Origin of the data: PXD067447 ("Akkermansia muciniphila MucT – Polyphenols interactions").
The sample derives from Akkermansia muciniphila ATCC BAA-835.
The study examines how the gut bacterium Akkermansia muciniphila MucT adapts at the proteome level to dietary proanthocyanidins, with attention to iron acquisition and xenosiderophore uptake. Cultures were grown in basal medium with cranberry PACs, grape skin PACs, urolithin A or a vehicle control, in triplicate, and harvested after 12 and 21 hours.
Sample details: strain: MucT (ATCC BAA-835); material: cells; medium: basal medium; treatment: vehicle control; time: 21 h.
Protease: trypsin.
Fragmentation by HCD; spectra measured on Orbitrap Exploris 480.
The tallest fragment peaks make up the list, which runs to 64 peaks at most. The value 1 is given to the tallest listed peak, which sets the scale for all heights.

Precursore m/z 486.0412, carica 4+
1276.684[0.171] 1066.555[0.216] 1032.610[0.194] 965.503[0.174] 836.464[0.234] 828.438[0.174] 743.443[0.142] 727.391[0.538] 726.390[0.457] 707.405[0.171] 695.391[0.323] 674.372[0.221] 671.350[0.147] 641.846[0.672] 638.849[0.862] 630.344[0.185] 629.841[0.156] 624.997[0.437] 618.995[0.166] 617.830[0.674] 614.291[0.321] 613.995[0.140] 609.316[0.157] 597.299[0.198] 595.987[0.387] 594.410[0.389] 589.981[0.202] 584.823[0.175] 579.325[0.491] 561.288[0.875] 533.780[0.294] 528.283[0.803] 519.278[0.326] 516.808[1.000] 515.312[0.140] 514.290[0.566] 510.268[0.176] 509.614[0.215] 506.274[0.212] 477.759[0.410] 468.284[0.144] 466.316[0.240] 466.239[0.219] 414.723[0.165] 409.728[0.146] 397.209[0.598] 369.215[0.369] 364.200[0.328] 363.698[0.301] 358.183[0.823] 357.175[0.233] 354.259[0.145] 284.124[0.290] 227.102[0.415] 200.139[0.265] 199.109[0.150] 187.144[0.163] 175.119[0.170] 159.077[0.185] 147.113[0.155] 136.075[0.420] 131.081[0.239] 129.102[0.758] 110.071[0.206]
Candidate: RLPVKIIGTGSYVPERR (prob. 90%)
PTMs: none; Calculated mass: 1940.1320 Da; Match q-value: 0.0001; From protein: Beta-ketoacyl-[acyl-carrier-protein] synthase III (fabH, B2UPJ0); Protein positions: 11-27; Neutral mass: 1940.136 Da; Residues the ladder does not order: R1-V4, G8-R16
Marked peaks:
1276.684[0.171](unassigned) 1066.555[0.216](unassigned) 1032.610[0.194](unassigned) 965.503[0.174](unassigned) 836.464[0.234](unassigned) 828.438[0.174](unassigned) 743.443[0.142](unassigned) 727.391[0.538](unassigned) 726.390[0.457](unassigned) 707.405[0.171](unassigned) 695.391[0.323](unassigned) 674.372[0.221](y12++) 671.350[0.147](unassigned) 641.846[0.672](unassigned) 638.849[0.862](unassigned) 630.344[0.185](unassigned) 629.841[0.156](unassigned) 624.997[0.437](unassigned) 618.995[0.166](unassigned) 617.830[0.674](y11++) 614.291[0.321](unassigned) 613.995[0.140](unassigned) 609.316[0.157](y11-NH3++) 597.299[0.198](unassigned) 595.987[0.387](unassigned) 594.410[0.389](b5+) 589.981[0.202](unassigned) 584.823[0.175](unassigned) 579.325[0.491](unassigned) 561.288[0.875](y10++) 533.780[0.294](unassigned) 528.283[0.803](unassigned) 519.278[0.326](unassigned) 516.808[1.000](unassigned) 515.312[0.140](unassigned) 514.290[0.566](unassigned) 510.268[0.176](unassigned) 509.614[0.215](unassigned) 506.274[0.212](unassigned) 477.759[0.410](unassigned) 468.284[0.144](unassigned) 466.316[0.240](b4+) 466.239[0.219](unassigned) 414.723[0.165](unassigned) 409.728[0.146](unassigned) 397.209[0.598](unassigned) 369.215[0.369](unassigned) 364.200[0.328](unassigned) 363.698[0.301](unassigned) 358.183[0.823](unassigned) 357.175[0.233](unassigned) 354.259[0.145](unassigned) 284.124[0.290](unassigned) 227.102[0.415](unassigned) 200.139[0.265](unassigned) 199.109[0.150](unassigned) 187.144[0.163](unassigned) 175.119[0.170](y1+) 159.077[0.185](unassigned) 147.113[0.155](unassigned) 136.075[0.420](Y immonium) 131.081[0.239](unassigned) 129.102[0.758](unassigned) 110.071[0.206](unassigned)
Likely also present: ASGTTHLPLTEEKIQYR, 4+, precursor 486.76. Ions: 159.08: b2+ | 466.24: y3+ | 579.33: y4+ | 836.46: y6+ | 965.50: y7+ | 1066.56: y8+ | 1276.68: y10+